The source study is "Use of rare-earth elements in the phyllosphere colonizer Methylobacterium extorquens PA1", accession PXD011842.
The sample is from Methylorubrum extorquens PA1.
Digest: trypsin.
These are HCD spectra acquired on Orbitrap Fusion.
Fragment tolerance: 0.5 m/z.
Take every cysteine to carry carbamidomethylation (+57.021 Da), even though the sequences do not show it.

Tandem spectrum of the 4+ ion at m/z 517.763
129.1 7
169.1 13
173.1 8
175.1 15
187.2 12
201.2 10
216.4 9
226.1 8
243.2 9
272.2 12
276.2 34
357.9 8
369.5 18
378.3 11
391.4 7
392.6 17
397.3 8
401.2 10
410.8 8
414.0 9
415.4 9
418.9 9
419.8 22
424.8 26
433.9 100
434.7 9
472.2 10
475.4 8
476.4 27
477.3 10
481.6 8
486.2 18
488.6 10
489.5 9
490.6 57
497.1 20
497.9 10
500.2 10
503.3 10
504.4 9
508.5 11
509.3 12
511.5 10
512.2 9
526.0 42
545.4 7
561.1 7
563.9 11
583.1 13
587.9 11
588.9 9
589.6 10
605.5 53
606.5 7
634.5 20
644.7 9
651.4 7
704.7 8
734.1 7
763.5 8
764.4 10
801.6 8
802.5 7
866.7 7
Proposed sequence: RAAGHASSQIACGPVTLDTR - 99%
Modified residues: only the fixed ones | Elemental formula: C84H142N30O29S | Monoisotopic mass: 2067.0280 Da | Explained intensity: 40% | Observed mass: 2067.023 Da | Stretches of unproven order: R1-S7, S8-Q9, C12-G13, P14-V15, T16-L17
Peaks accounted for:
129.1 7 a(1)
169.1 13 ?
173.1 8 ?
175.1 15 y(1)
187.2 12 ?
201.2 10 ?
216.4 9 ?
226.1 8 ?
243.2 9 ?
272.2 12 ?
276.2 34 y(2)
357.9 8 ?
369.5 18 ?
378.3 11 ?
391.4 7 y(3)
392.6 17 ?
397.3 8 ?
401.2 10 ?
410.8 8 ?
414.0 9 ?
415.4 9 ?
418.9 9 ?
419.8 22 ?
424.8 26 ?
433.9 100 b(9)^2
434.7 9 ?
472.2 10 ?
475.4 8 b(5)-H2O
476.4 27 ?
477.3 10 ?
481.6 8 ?
486.2 18 ?
488.6 10 ?
489.5 9 ?
490.6 57 b(10)^2
497.1 20 ?
497.9 10 ?
500.2 10 ?
503.3 10 ?
504.4 9 ?
508.5 11 ?
509.3 12 ?
511.5 10 ?
512.2 9 ?
526.0 42 b(11)^2
545.4 7 y(10)^2
561.1 7 ?
563.9 11 ?
583.1 13 ?
587.9 11 ?
588.9 9 ?
589.6 10 ?
605.5 53 y(5)
606.5 7 y(5)+i
634.5 20 b(13)^2
644.7 9 ?
651.4 7 b(7)
704.7 8 ?
734.1 7 ?
763.5 8 ?
764.4 10 ?
801.6 8 y(7)
802.5 7 ?
866.7 7 ?